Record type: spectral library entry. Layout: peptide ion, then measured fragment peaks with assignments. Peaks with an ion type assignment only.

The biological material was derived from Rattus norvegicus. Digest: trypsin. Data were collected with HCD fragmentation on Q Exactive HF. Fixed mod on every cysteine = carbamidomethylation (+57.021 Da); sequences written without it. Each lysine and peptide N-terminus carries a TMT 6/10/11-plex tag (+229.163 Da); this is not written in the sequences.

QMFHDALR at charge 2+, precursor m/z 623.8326
Peak: 101.071 / 11 [immonium Q]
Peak: 110.072 / 97 [immonium H]
Peak: 112.087 / 10 [immonium R-NH3]
Peak: 120.081 / 10 [immonium F]
Peak: 158.093 / 14 [y1-NH3]
Peak: 175.119 / 98 [y1]
Peak: 230.171 / 98 [whole tag]
Peak: 253.094 / 8 [int HD]
Peak: 330.234 / 10 [a1]
Peak: 358.229 / 33 [b1]
Peak: 359.242 / 100 [y3]
Peak: 444.717 / 40 [b5++]
Peak: 480.235 / 40 [b6++]
Peak: 489.271 / 19 [b2]
Peak: 536.776 / 9 [b7++]
Peak: 615.319 / 32 [precursor-NH3++]
Peak: 636.343 / 24 [b3]
Peak: 758.395 / 10 [y6]
Peak: 888.427 / 63 [b5]
Peak: 959.454 / 11 [b6]
Conf.: 99%

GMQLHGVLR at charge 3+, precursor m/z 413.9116
Peak: 110.072 / 100 [immonium H]
Peak: 175.119 / 17 [y1]
Peak: 230.171 / 9 [whole tag]
Peak: 291.179 / 9 [y5++]
Peak: 418.233 / 8 [b2]
Peak: 444.294 / 23 [y4]
Peak: 518.296 / 3 [a3]
Peak: 546.292 / 16 [b3]
Peak: 581.352 / 10 [y5]
Peak: 659.379 / 11 [b4]
Conf.: 99%